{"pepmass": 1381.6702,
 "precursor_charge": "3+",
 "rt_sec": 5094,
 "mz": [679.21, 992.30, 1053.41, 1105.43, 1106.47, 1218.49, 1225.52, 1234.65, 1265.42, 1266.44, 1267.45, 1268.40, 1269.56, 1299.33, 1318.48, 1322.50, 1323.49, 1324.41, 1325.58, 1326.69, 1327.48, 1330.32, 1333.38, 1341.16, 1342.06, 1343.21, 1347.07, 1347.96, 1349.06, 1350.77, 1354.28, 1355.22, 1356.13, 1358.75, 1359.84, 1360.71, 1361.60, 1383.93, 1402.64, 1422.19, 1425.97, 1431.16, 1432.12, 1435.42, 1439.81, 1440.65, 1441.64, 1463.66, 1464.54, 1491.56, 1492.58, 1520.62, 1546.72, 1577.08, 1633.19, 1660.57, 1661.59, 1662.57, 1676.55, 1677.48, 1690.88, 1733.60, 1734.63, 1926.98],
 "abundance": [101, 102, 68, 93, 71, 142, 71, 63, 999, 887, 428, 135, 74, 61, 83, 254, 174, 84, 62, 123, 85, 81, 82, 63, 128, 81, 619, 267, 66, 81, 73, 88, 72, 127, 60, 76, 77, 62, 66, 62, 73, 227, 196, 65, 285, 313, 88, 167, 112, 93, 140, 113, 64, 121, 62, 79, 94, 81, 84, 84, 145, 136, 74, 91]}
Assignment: [Carbamidomethyl]-AYSGSQIDILIDQGKDDEFLSNGQLLPDNFIAAC[Carbamidomethyl]TEK (0.40)
Neutral mass: 4141.989 Da
Fragment assignments: 1265.42: y11 | 1266.44: y11+i | 1439.81: b26^2 | 1431.16: b26-NH3^2 or b26-H2O^2 | 1463.66: y26^2 | 1218.49: b11 | 1342.06: y24^2 | 1326.69: b24^2 | 992.30: b9 | 679.21: y6 | 1491.56: y13 | 1105.43: b10 | 1676.55: y15 or b30^2 | 1361.60: y12-NH3 | 1106.47: b10+i | 1053.41: y9 | 1633.19: y29^2

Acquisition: Cleavage enzyme: trypsin. Note that fragmentation was by CID. The fragment scans are low resolution (about ±0.5 m/z).